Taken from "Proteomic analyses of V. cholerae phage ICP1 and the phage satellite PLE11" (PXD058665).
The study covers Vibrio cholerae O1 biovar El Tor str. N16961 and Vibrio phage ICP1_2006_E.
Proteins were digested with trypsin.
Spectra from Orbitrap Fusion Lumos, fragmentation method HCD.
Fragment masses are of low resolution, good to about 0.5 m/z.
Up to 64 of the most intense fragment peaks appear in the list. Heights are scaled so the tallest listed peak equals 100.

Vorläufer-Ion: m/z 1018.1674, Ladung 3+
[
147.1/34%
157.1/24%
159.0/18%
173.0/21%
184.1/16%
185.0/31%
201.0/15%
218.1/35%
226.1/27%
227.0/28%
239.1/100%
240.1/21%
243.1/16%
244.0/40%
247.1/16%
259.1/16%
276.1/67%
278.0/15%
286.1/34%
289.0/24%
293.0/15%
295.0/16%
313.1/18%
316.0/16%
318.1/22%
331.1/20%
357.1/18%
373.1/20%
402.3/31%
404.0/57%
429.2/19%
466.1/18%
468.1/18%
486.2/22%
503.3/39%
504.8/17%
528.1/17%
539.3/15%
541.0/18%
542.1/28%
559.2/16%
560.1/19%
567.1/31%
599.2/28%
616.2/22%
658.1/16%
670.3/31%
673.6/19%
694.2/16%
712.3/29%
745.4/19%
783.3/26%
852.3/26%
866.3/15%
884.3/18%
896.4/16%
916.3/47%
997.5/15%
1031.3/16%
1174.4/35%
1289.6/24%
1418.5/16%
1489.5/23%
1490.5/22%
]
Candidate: DC(cam)QYTALLEDKILAEDE(me)DGNEITALAK
P(correct): 70%
Other candidates: DC(cam)QYTALLEDKILAED(me)EDGNEITALAK (10%); DC(cam)QYTALLEDKILAEDED(me)GNEITALAK (5%)
From protein: Putative major head protein (ORF122, F1D1E5)
Peak assignments, assuming the first:
276.1,b2
404.0,b3
916.3,y9
503.3,y5
1174.4,y11
218.1,y2
147.1,y1
567.1,b4
402.3,y4
852.3,b7
1289.6,y12
1489.5,y14
616.2,y6
1490.5,y14 M+1
486.2,y5-NH3
373.1,y7++
331.1,y3
745.4,y7 or y14++
313.1,y3-H2O
1031.3,y10
1418.5,y13 or b25++
201.0,y2-NH3